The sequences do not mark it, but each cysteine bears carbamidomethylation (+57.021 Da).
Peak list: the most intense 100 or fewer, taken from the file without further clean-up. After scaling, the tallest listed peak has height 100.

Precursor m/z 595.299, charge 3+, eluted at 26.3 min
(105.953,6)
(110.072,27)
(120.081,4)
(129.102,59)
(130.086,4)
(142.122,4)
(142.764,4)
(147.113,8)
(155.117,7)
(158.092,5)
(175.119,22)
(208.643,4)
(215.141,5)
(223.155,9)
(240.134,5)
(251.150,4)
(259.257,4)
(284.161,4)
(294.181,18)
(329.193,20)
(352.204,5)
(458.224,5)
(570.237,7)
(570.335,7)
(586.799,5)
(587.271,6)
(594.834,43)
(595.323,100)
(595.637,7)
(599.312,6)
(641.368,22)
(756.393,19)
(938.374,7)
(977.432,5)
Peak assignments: 175.119 y1 +R, 329.193 y3 +PG, 570.335 y5 +LQ, 641.368 y6 +A, 756.393 y7 +D, 599.312 y11 2+, 155.117 b1 +(+26.02)-K, 458.224 b4 +STD, 587.271 b5 +E, 158.092 y1-NH3, 570.237 b5-NH3
Ranked matches:
  (+26.02)-KSTDEPSEKDALQPGR, probability 75%
Measured neutral mass: 1782.875 Da

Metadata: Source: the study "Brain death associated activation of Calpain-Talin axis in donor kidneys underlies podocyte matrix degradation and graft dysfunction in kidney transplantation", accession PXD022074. Taxon: Homo sapiens. Recorded for this sample: run type: fraction series; material: kidney cortex biopsy, pooled; fraction: gel slice 16. Digested with trypsin. The instrument in this experiment was Q Exactive HF.